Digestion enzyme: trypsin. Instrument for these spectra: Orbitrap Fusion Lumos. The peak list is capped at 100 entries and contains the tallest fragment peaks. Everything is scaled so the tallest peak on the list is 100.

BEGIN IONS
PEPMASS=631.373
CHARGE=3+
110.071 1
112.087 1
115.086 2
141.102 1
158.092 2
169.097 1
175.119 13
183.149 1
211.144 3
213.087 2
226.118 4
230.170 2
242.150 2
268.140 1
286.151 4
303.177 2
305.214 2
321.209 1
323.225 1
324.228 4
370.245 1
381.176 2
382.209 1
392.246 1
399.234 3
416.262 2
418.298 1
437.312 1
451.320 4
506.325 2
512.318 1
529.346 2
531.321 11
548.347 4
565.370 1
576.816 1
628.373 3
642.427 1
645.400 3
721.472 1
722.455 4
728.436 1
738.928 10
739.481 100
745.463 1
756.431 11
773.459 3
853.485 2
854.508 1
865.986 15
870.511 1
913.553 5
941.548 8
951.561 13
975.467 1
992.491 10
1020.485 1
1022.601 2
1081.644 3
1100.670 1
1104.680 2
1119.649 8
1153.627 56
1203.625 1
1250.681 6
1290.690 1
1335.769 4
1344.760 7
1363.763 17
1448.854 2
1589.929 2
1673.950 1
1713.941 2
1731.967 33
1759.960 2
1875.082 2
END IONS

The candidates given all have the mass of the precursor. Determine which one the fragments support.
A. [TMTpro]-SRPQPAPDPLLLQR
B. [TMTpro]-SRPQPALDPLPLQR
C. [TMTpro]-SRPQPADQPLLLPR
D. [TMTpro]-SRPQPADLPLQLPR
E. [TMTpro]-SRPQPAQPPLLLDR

The answer is A. Per candidate, the matched b and y ions number 23 for A, 15 for B, 11 for C, 11 for D and 11 for E.

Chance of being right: 99%
Ion assignments: 112.087 -> imm(R-NH3); 141.102 -> int PA-CO; 158.092 -> y1-NH3; 169.097 -> int PA; 175.119 -> y1; 183.149 -> int PL-CO; 211.144 -> int PL; 213.087 -> int PD; 226.118 -> int PQ; 242.150 -> int LQ; 286.151 -> y2-NH3; 303.177 -> y2; 305.214 -> whole tag; 324.228 -> int PLL; 370.245 -> y6++; 381.176 -> int PAPD; 392.246 -> b1; 399.234 -> y3-NH3; 416.262 -> y3; 437.312 -> int PLLL; 512.318 -> y4-NH3; 529.346 -> y4; 531.321 -> b2-NH3; 548.347 -> b2; 565.370 -> int PLLLQ; 628.373 -> b3-NH3; 642.427 -> y5; 645.400 -> b3; 722.455 -> y6-NH3; 738.928 -> b11++; 739.481 -> y6; 745.463 -> a4; 756.431 -> b4-NH3; 773.459 -> b4; 853.485 -> b5-NH3; 854.508 -> y7; 870.511 -> b5; 913.553 -> a6; 941.548 -> b6; 951.561 -> y8; 1022.601 -> y9; 1119.649 -> y10; 1153.627 -> b8; 1250.681 -> b9; 1335.769 -> a10; 1344.760 -> y12; 1363.763 -> b10; 1589.929 -> b12